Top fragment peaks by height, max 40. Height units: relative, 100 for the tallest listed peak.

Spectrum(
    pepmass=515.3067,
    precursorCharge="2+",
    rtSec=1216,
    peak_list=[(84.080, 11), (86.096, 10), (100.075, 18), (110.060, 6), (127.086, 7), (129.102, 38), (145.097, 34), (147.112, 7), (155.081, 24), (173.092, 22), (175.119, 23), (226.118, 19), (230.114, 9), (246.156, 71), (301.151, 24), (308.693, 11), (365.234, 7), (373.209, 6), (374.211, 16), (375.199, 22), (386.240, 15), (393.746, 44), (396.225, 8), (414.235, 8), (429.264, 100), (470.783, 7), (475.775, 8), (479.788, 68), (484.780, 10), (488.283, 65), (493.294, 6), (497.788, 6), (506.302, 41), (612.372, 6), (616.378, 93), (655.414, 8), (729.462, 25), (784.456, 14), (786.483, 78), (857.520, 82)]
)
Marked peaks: 175.119 (y1); 246.156 (y2); 375.199 (y3); 488.283 (y4); 616.378 (y5); 308.693 (y5 2+); 729.462 (y6); 365.234 (y6 2+); 786.483 (y7); 393.746 (y7 2+); 857.520 (y8); 429.264 (y8 2+); 479.788 (y9 2+); 173.092 (b2); 301.151 (b4); 414.235 (b5); 655.414 (b7); 784.456 (b8); 470.783 (y9-H2O 2+); 155.081 (b2-H2O); 226.118 (b3-H2O); 396.225 (b5-H2O); 145.097 (a2); 386.240 (a5); 506.302 (precursor-H2O 2+); 230.114 (internal-TAG); 84.080 (Imm-K-NH3); 86.096 (Imm-L/I)
Plausible peptides: {"ATAGLKLEAR": "high, 99%"}
Chemical formula: C44H80N14O14; Calculated monoisotopic mass: 1028.5978 Da; Precursor error: +1.0 ppm; Share of listed intensity explained: 87%; Bond coverage: 9 of 9; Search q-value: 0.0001; Protein: Photosystem I reaction center subunit psaK, chloroplastic (KIW84_061056, A0A9D5A3M0); Position in protein: 80-89; Order taken from the database: none

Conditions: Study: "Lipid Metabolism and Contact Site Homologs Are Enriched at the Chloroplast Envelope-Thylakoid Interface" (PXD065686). Material from Lathyrus oleraceus was analysed. Sample conditions: material: chloroplast membrane fraction; extract: sucrose gradient membrane fraction, in-gel tryptic digest. Proteins were cut into peptides with trypsin. MS instrument: Orbitrap Eclipse.